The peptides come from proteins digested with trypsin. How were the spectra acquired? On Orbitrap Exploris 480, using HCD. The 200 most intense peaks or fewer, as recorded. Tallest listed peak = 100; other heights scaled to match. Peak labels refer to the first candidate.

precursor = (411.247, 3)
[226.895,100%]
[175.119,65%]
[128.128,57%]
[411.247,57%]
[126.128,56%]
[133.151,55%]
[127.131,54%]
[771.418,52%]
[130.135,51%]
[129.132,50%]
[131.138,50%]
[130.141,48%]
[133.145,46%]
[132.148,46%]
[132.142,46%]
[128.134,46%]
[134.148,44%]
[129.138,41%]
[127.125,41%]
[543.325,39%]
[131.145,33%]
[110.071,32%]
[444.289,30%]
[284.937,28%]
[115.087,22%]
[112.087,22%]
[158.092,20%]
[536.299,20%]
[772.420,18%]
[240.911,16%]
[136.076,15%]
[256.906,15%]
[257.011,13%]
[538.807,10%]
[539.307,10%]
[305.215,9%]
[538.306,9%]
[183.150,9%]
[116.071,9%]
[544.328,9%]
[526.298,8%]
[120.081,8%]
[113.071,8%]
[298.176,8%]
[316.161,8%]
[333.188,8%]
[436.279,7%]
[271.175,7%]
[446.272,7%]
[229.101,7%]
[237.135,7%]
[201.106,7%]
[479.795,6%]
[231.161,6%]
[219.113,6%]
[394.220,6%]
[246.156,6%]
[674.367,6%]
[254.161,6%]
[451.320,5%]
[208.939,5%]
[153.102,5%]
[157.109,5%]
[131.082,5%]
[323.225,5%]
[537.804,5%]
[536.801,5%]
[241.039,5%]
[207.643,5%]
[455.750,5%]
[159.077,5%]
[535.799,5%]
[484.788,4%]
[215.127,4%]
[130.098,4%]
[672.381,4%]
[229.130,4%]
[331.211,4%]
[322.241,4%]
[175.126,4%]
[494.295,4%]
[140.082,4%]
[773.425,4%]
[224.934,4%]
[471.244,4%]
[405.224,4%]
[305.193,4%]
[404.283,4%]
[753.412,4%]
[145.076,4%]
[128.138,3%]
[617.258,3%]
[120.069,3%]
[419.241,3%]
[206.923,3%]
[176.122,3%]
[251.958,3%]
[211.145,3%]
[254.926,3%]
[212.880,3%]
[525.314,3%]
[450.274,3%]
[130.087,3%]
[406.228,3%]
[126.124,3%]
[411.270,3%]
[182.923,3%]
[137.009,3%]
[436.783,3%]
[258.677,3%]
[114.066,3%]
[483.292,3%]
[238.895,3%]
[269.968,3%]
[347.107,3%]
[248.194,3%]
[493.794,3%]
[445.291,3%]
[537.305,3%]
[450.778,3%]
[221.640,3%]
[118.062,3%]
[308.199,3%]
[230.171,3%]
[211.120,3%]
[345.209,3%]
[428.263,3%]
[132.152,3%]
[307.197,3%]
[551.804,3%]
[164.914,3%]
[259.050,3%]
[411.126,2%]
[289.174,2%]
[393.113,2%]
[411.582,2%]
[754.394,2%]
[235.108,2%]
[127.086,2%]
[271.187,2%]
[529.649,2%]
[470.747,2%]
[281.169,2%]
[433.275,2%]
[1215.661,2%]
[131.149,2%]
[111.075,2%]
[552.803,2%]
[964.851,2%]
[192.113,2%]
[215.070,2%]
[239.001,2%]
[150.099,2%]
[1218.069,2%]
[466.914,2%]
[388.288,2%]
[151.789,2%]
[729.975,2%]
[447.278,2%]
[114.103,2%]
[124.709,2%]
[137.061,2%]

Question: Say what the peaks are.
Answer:
ion	m/z
immonium R-NH3	112.087
reporter	126.124
reporter	126.128
reporter	127.125
reporter	127.131
reporter	128.128
reporter	128.134
reporter	128.138
reporter	129.132
reporter	129.138
reporter	130.135
reporter	130.141
reporter	131.138
reporter	131.145
reporter	131.149
reporter	132.142
reporter	132.148
reporter	132.152
reporter	133.145
reporter	133.151
reporter	134.148
y1-H2O	157.109
y1-NH3	158.092
y1	175.119
y1 isotope	176.122
y4-NH3++	215.127
y2-NH3	229.130
b1++	231.161
y2	246.156
b2-NH3++	271.175
internal PLS	298.176
tag ion	305.215
y3-NH3	316.161
y3	333.188
b3++	345.209
precursor+++	411.247
precursor+++ isotope	411.582
y4-H2O	428.263
y4	446.272
y4 isotope	447.278
b5++	450.274
b5++ isotope	450.778
b6-H2O++	484.788
b6++	493.794
y5-H2O	525.314
y5-NH3	526.298
y5	543.325
y5 isotope	544.328
b3-NH3	672.381
y6	674.367
y7-H2O	753.412
y7-NH3	754.394
y7	771.418
y7 isotope	772.420
y7 2nd isotope	773.425

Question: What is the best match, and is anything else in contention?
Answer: (+304.21)-RPMPLSAR (confidence 0.99)

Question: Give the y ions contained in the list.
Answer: y1, y2, y3, y4, y5, y6 and y7.

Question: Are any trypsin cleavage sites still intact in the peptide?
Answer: Missed sites: 0.

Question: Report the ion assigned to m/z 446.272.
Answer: The m/z 446.272 peak is y4, meaning the last 4 residues (LSAR), charge 1+.

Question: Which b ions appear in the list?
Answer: b1, b3, b5 and b6.